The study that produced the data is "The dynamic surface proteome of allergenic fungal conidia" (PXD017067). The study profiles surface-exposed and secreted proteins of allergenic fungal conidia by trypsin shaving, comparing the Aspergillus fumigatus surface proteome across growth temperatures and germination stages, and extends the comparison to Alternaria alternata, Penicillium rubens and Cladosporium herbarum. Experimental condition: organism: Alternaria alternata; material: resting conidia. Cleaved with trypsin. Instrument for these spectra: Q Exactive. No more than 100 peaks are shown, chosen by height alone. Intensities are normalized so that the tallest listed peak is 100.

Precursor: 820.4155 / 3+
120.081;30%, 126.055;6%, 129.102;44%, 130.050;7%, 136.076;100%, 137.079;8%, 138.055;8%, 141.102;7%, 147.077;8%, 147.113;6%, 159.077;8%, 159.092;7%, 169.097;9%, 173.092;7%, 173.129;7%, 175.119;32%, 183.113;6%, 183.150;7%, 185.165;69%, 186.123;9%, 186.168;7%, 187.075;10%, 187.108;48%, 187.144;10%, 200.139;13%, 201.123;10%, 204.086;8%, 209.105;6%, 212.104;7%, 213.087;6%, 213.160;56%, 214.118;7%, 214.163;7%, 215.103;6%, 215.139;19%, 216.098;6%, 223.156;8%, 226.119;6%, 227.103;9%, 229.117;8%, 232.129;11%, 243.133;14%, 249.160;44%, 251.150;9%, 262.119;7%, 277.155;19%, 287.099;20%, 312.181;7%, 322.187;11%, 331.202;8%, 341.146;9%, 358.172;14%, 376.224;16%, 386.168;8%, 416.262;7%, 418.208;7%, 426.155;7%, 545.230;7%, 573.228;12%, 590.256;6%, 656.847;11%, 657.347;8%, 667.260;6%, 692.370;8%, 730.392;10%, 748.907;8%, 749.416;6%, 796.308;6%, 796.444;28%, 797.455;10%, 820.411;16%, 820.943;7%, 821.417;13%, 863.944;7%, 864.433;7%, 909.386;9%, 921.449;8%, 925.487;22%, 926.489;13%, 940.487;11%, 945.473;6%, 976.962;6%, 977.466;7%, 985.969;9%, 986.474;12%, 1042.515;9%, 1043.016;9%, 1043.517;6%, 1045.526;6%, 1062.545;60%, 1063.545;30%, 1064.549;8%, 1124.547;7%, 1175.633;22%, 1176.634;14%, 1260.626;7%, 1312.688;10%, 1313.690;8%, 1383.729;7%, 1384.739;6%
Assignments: {"175.119": "y1 +R", "312.181": "y2 +H", "796.444": "y7", "925.487": "y8 +E", "1062.545": "y9 +H", "1175.633": "y10 +I", "1312.688": "y11 +H", "656.847": "y11++", "1383.729": "y12 +A", "692.370": "y12++", "748.907": "y13++ +I", "863.944": "y15++ +DD", "921.449": "y16++ +D", "985.969": "y17++ +E", "1042.515": "y18++ +L", "213.160": "b2 +VL", "376.224": "b3 +Y", "1045.526": "y9-NH3", "976.962": "y17-H2O++", "185.165": "a2", "820.411": "prec+++", "173.129": "SL-CO internal", "183.113": "SL-H2O internal", "201.123": "SL internal", "209.105": "AH internal", "215.139": "LE-CO internal", "223.156": "HI-CO internal", "229.117": "DI internal", "243.133": "LE internal", "249.160": "LY-CO internal", "251.150": "HI internal", "277.155": "LY internal", "322.187": "IAH internal", "136.076": "immonium Y", "137.079": "immonium Y iso1", "186.168": "a2 iso1", "214.163": "b2 iso1", "657.347": "y11++ iso1", "749.416": "y13++ iso1", "926.489": "y8 iso1", "977.466": "y17-H2O++ iso1", "986.474": "y17++ iso1", "1043.016": "y18++ iso1", "1043.517": "y18++ iso2", "1063.545": "y9 iso1", "1064.549": "y9 iso2", "1176.634": "y10 iso1", "1313.690": "y11 iso1", "1384.739": "y12 iso1"}
Suggested sequence: VLYLEDDDIAHIHEGSLNIHR
Certainty: almost certain, 99%
Modified residues: none
Error: +0.2 ppm
Intensity explained: 61%
Backbone bonds with an ion: 14 of 20
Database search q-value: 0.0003